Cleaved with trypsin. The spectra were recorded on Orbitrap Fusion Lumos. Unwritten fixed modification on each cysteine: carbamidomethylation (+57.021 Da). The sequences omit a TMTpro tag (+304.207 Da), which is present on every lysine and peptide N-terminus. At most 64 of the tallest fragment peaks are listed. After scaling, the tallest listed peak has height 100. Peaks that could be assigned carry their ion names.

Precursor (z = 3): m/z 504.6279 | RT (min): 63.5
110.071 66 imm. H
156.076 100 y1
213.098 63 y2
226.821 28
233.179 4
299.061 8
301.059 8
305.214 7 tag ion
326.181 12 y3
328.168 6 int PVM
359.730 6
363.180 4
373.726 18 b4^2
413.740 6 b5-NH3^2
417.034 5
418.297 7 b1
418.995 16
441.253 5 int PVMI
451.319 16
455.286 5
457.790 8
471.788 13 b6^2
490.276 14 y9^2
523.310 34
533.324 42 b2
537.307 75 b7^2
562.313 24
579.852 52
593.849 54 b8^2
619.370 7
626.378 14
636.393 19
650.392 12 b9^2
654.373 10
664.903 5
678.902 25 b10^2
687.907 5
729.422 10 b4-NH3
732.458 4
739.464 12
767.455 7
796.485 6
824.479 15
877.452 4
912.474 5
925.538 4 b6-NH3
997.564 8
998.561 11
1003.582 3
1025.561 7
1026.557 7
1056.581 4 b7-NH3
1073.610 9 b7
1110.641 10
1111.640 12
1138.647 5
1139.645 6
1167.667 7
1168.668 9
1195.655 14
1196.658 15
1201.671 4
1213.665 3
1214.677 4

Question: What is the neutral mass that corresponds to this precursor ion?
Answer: 1510.862 Da. Working: subtract the proton mass 1.00728 from the m/z, then multiply by 3.

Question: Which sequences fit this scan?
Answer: LDGRPVMIIGH - confident

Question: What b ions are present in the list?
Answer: b1, b2, b4, b6, b7, b8, b9 and b10.

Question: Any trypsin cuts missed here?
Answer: Missed sites: 0.

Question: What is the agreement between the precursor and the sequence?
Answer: The mass error is +0.3 ppm, as the calculated m/z is 504.6278.